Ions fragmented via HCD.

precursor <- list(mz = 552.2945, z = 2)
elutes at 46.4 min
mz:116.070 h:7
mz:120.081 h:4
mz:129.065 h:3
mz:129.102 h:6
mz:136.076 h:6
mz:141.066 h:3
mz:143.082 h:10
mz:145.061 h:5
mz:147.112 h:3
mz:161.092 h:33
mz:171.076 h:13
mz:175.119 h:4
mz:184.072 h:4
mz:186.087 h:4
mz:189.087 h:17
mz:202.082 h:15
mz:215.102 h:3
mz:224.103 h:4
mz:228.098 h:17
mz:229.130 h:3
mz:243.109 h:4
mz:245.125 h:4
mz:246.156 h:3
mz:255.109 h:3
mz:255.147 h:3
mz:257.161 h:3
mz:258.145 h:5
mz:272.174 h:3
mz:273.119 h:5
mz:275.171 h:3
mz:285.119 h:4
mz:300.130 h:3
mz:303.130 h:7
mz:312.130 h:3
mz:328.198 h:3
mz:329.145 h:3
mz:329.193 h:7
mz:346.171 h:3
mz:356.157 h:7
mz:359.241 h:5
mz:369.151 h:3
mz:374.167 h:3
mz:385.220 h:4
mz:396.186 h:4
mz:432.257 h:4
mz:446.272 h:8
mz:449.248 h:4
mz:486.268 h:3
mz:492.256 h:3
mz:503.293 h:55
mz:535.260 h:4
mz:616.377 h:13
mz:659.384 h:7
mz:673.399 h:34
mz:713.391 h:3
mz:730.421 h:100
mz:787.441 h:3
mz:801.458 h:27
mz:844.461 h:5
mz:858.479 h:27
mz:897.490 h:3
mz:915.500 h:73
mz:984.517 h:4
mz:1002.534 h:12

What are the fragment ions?
y2 (246.156) | y3 (359.241) | y4 (446.272) | y5 (503.293) | y6 (616.377) | y7 (673.399) | y8 (730.421) | y9 (801.458) | y10 (858.479) | y11 (915.500) | y12 (1002.534) | b2 (189.087) | b4 (303.130) | b5 (374.167) | y2-NH3 (229.130) | y5-NH3 (486.268) | y7-H2O++ (328.198) | y8-NH3 (713.391) | y11-H2O (897.490) | y11-H2O++ (449.248) | y12-H2O (984.517) | b2-H2O (171.076) | b3-H2O (228.098) | b4-H2O (285.119) | b5-H2O (356.157) | a2 (161.092) | a5 (346.171) | int GA (129.065) | int SG (145.061) | int SGG-H2O (184.072) | int GGA (186.087) | int SGG (202.082) | int GGAG (243.109) | int LGS (258.145) | int SGGA (273.119)

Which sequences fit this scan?
TSGGAGGLGSLRA (0.99)

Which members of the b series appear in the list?
b2, b4 and b5.